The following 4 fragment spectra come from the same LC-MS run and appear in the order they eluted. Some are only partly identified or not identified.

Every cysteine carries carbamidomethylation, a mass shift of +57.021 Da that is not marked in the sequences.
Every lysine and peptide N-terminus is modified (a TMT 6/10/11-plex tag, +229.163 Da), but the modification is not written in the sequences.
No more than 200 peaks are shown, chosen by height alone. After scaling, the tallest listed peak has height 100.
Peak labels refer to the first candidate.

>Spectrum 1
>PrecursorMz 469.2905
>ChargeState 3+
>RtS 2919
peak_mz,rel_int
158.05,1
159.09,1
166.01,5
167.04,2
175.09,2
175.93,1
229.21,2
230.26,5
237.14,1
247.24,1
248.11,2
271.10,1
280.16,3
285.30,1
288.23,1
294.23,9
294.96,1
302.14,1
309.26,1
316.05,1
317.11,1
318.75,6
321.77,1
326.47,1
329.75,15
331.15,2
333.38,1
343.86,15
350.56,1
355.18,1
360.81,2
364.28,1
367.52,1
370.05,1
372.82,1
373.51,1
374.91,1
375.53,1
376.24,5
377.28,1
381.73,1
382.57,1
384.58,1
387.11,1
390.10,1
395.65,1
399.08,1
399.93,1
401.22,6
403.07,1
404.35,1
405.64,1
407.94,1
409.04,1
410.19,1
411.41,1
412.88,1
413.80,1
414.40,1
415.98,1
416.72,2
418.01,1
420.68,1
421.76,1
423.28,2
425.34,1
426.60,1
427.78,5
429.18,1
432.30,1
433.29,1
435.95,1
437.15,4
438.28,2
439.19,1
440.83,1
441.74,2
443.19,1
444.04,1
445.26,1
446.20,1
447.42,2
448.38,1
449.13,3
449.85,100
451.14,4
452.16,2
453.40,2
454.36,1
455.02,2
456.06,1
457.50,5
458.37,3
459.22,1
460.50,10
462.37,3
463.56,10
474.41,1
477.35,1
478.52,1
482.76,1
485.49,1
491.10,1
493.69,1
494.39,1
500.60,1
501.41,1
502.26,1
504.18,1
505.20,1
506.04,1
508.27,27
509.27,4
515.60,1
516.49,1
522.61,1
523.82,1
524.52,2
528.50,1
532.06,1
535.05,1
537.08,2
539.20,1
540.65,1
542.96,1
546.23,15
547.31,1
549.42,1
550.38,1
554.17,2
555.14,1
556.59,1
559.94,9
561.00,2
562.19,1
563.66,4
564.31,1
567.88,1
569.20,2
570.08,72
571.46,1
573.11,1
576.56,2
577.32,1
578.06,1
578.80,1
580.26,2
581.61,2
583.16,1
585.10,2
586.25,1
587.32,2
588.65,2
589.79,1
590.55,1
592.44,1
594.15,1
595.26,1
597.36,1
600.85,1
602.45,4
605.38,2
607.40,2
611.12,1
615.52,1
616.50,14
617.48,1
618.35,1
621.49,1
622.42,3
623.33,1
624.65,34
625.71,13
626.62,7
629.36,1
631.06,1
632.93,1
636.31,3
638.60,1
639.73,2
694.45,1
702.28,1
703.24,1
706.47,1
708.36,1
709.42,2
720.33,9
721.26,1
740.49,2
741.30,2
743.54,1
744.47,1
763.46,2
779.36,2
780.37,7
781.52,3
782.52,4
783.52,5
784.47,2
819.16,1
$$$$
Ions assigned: y3 at 451.14 | y4 at 508.27 | y6 at 720.33 | b1++ at 294.23 | b2++ at 343.86 | b3 at 783.52 | b4++ at 449.85 | b6++ at 559.94 | b7++ at 616.50 | p-H2O+++ at 463.56 | y4 M+1 at 509.27 | y6 M+1 at 721.26 | b3 M+1 at 784.47
Ranked matches: {"KVPN[Deamidated]GYLR": "98%"}
Error: +0.1 ppm
Intensity explained: 33%
Bond coverage: 7 of 7
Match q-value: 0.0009

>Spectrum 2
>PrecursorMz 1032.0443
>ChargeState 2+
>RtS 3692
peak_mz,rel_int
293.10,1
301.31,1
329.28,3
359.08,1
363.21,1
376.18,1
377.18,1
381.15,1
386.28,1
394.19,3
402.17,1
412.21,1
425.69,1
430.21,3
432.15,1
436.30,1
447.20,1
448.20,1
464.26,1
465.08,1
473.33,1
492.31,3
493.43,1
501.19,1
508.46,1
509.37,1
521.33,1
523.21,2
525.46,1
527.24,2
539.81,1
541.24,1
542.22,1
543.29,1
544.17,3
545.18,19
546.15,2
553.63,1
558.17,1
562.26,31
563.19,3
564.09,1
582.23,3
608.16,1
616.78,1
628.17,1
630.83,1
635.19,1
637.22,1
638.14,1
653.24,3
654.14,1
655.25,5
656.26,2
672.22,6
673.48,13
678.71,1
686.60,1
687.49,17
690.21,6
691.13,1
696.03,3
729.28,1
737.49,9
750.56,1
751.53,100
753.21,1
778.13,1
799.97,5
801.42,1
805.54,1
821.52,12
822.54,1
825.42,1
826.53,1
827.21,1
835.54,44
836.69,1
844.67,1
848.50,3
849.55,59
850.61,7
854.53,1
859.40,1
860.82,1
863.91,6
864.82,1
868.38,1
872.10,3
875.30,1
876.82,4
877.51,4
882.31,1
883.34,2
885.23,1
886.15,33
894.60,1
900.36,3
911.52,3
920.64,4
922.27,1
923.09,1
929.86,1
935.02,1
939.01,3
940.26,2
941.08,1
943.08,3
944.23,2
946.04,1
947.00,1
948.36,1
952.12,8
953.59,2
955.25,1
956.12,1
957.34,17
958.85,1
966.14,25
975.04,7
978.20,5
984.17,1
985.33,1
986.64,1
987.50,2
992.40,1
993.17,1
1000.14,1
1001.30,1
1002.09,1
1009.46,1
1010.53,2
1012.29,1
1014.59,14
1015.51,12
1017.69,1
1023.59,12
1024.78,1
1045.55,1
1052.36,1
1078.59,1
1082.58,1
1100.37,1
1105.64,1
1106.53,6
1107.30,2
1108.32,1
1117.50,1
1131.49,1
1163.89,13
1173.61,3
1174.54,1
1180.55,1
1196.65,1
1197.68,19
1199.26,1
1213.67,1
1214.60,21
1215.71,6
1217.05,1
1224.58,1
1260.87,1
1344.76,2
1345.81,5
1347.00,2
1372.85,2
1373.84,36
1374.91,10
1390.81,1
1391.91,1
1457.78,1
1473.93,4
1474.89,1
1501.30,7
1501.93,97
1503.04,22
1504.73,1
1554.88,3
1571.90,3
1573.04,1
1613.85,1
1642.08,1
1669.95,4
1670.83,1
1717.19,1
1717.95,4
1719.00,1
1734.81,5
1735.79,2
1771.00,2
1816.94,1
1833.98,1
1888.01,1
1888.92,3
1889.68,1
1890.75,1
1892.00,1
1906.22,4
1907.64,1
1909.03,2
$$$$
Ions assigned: y3 at 394.19 | y5 at 562.26 | y6 at 690.21 | y8 at 900.36 | y9 at 957.34 | y11 at 1214.60 | y12 at 1571.90 | y13 at 1734.81 | b1 at 329.28 | b2 at 492.31 | b3 at 849.55 | b5 at 1106.53 | b6 at 1163.89 | b8 at 1373.84 | b8++ at 687.49 | b9 at 1501.93 | b9++ at 751.53 | b10++ at 799.97 | b11 at 1669.95 | b11++ at 835.54 | b12 at 1771.00 | b12++ at 886.15 | b13++ at 966.14 | y5-H2O at 544.17 | y5-NH3 at 545.18 | y6-H2O at 672.22 | y8-NH3 at 883.34 | y11-NH3 at 1197.68 | y12-NH3 at 1554.88 | y13-NH3 at 1717.95 | a3 at 821.52 | a8 at 1345.81 | a9 at 1473.93 | b2 M+1 at 493.43 | y5-NH3 M+1 at 546.15 | y5 M+1 at 563.19 | y6 M+1 at 691.13 | b3 M+1 at 850.61 | y11 M+1 at 1215.71 | b8 M+1 at 1374.91 | b9 M+1 at 1503.04 | y12 M+1 at 1573.04 | b11 M+1 at 1670.83 | y13-NH3 M+1 at 1719.00 | y13 M+1 at 1735.79
Ranked matches: {"VYKPCGPIQPATCN": "99%"}
Error: -0.2 ppm
Intensity explained: 72%
Bond coverage: 11 of 13
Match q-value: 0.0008
Cleavage: one end was not made by the enzyme

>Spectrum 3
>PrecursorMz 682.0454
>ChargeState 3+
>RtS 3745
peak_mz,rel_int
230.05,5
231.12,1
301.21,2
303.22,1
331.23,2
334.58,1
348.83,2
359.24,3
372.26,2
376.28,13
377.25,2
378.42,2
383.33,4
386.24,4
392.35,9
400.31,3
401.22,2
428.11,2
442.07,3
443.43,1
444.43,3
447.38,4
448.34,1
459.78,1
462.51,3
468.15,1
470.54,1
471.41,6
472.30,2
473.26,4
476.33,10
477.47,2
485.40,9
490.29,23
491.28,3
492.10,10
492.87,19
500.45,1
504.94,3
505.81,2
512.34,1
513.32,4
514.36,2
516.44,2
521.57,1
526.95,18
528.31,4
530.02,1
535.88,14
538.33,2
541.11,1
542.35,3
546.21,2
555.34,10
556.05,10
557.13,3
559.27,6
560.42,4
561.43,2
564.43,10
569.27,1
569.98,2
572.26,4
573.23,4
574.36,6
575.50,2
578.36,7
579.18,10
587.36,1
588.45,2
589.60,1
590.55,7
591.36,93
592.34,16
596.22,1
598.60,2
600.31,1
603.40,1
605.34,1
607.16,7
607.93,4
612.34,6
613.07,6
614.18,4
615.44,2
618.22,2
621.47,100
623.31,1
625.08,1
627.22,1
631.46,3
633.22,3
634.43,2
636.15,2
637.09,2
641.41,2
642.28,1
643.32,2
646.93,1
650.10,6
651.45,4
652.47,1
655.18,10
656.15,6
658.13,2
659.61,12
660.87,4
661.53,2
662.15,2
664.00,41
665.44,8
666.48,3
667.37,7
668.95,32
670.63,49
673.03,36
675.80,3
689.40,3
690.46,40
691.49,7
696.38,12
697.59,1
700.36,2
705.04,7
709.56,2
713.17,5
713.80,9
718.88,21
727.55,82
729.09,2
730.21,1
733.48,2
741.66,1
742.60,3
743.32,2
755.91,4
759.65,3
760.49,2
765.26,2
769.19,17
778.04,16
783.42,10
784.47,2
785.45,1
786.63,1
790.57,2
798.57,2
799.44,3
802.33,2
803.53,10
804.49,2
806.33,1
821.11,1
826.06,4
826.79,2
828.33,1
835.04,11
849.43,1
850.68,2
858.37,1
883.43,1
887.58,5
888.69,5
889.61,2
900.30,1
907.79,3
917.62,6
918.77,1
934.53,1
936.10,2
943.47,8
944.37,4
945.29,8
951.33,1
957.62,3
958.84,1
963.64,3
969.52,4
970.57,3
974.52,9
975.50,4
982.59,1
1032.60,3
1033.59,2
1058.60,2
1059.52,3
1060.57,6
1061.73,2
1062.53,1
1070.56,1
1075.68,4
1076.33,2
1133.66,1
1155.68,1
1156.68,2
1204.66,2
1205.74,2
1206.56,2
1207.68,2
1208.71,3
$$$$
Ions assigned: y1 at 376.28 | y2 at 490.29 | y3 at 591.36 | y4 at 690.46 | y5 at 803.53 | y6 at 917.62 | y7 at 974.52 | y8 at 1075.68 | y8++ at 538.33 | b3 at 559.27 | b4 at 696.38 | b5 at 783.42 | b5++ at 392.35 | b6 at 969.52 | b6++ at 485.40 | b7++ at 535.88 | b8++ at 564.43 | b9++ at 621.47 | b11++ at 727.55 | b13++ at 835.04 | b7-H2O++ at 526.95 | b8-H2O++ at 555.34 | b10-H2O++ at 668.95 | a1 at 331.23 | b12++ or y12-H2O++ at 778.04 | y1 M+1 at 377.25 | y2 M+1 at 491.28 | y3 M+1 at 592.34 | y4 M+1 at 691.49 | b5 M+1 at 784.47 | y5 M+1 at 804.49 | y6 M+1 at 918.77 | b6 M+1 at 970.57 | y7 M+1 at 975.50
Ranked matches: {"EISHSWTGNLVTNK": "99%"}
Error: -0.5 ppm
Intensity explained: 47%
Bond coverage: 11 of 13
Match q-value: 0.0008
Cleavage: one end was not made by the enzyme

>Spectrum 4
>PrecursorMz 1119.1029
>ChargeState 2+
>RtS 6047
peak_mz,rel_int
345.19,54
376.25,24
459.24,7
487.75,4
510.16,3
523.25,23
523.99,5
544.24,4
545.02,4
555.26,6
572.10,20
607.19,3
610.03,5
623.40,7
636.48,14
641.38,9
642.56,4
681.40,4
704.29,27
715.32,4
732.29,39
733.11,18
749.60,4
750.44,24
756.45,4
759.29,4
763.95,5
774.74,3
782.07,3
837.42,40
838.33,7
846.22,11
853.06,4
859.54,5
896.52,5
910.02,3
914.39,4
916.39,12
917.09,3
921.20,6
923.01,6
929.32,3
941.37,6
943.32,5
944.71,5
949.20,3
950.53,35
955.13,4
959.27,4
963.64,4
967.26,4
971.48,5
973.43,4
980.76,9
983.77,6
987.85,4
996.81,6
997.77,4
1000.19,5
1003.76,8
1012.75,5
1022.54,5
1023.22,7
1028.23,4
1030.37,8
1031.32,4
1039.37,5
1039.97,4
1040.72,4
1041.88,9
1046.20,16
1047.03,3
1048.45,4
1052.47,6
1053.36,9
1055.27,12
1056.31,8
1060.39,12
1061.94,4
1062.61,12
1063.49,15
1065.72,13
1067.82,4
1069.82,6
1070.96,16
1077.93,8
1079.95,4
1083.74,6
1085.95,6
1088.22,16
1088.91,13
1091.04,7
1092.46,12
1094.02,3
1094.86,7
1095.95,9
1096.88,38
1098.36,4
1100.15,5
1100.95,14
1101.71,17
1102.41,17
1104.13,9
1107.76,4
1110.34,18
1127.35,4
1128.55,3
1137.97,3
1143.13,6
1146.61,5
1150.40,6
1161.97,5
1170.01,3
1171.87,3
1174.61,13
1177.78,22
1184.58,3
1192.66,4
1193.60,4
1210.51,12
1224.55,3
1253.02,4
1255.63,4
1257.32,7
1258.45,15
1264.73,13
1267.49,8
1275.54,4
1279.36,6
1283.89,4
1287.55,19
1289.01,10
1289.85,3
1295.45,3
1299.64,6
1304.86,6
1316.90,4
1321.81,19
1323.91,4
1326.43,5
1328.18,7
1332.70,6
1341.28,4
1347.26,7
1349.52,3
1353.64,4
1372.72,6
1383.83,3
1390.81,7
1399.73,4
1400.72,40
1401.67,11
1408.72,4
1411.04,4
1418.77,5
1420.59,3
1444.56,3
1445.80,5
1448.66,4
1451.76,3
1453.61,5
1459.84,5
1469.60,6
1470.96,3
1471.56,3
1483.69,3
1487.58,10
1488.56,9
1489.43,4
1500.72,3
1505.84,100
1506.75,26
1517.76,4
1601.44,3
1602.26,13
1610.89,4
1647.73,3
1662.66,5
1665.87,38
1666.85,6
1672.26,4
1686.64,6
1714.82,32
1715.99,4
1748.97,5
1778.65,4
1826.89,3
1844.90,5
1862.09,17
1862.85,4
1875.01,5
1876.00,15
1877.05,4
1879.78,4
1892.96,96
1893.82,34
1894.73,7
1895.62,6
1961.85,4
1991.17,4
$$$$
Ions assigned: y1 at 376.25 | y2 at 523.25 | y3 at 636.48 | y4 at 750.44 | y5 at 837.42 | y6 at 950.53 | y7 at 1063.49 | y8 at 1177.78 | y9 at 1264.73 | y10 at 1321.81 | y11 at 1408.72 | y12 at 1505.84 | y13 at 1665.87 | y15 at 1892.96 | b1 at 345.19 | b2 at 459.24 | b4 at 732.29 | b6 at 916.39 | b7 at 973.43 | b8 at 1060.39 | b9 at 1174.61 | b10 at 1287.55 | b11 at 1400.72 | b12 at 1487.58 | b14 at 1714.82 | y11-H2O at 1390.81 | y15-H2O at 1875.01 | y15-NH3 at 1876.00 | b3-NH3 at 555.26 | b4-NH3 at 715.32 | b15-NH3 at 1844.90 | a3 at 544.24 | a4 at 704.29 | p-H2O++ at 1110.34 | b4 M+1 at 733.11 | y5 M+1 at 838.33 | b11 M+1 at 1401.67 | b12 M+1 at 1488.56 | y12 M+1 at 1506.75 | y13 M+1 at 1666.85 | b14 M+1 at 1715.99 | y15-NH3 M+1 at 1877.05 | y15 M+1 at 1893.82
Ranked matches: {"N[Deamidated]NLCPSGSNIISNLFK": "80%", "NN[Deamidated]LCPSGSNIISNLFK": "20%"}
The doubt is over which residue is modified.

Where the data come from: The sample material stems from Homo sapiens. Recorded for this sample: material: bronchoalveolar lavage fluid supernatant; mixed groups: active TB pretreatment and end of treatment in one TMT set; extract: albumin and IgG depleted, C18 StageTip fractionated peptides; fraction: fraction 7. The digestion used trypsin. Recorded with CID fragmentation (instrument: Orbitrap Fusion Lumos). Fragment m/z values are accurate only to about 0.5.